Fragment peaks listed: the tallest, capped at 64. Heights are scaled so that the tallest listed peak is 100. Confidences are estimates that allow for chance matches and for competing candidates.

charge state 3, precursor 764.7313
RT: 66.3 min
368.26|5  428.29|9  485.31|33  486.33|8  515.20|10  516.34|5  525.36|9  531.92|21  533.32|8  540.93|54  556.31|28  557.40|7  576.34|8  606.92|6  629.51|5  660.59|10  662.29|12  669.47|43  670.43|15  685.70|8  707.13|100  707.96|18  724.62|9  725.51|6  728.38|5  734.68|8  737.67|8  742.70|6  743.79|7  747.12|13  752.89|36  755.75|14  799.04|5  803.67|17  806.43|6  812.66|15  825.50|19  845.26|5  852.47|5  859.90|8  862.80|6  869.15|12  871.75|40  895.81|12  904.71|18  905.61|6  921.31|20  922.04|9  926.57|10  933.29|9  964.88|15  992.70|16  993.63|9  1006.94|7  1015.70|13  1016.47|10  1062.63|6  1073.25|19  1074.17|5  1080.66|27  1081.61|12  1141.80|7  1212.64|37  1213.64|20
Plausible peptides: {"YGSGSVFM[Oxidation]KPAAPGTGVIAGGPVR": 0.99}
PTMs: oxidation on M8
Elemental formula: C102H162N28O30S
Monoisotopic mass: 2291.1732 Da
Precursor mass error: -0.5 ppm
Bonds covered: 13 of 23
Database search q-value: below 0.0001
Protein: Small ribosomal subunit protein uS5 (rpsE, A6QJ75)
Taxon: Staphylococcus aureus
Precursor neutral mass: 2291.172 Da
Residues the ladder does not order: Y1-G4, F7-M8, P10-A11, P13-G14, G16-V17, G21-R24
Ions assigned: 428.29: y4+ | 485.31: y5+ | 556.31: y6+ | 669.47: y7+ | 825.50: y9+ | 926.57: y10+ | 1080.66: y12+ | 540.93: y12++ | 576.34: y13++ | 660.59: y15++ | 724.62: y16++ | 871.75: y18++ | 921.31: y19++ | 964.88: y20++ | 845.26: b8+ | 1212.64: b12+ | 606.92: b12++ | 734.68: b15++ | 812.66: b17++ | 869.15: b18++ | 904.71: b19++ | 933.29: b20++ | 1062.63: y12-H2O+ | 533.32: b6-H2O+ | 803.67: b17-H2O++ | 486.33: y5+ 13C | 557.40: y6+ 13C | 670.43: y7+ 13C | 1081.61: y12+ 13C | 1213.64: b12+ 13C

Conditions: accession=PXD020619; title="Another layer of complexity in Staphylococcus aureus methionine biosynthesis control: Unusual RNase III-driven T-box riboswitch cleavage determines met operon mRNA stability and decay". Source species: Staphylococcus aureus subsp. aureus str. Newman. Cleavage enzyme: trypsin. Fragment ions were generated by CID. Fragment m/z values are accurate only to about 0.5.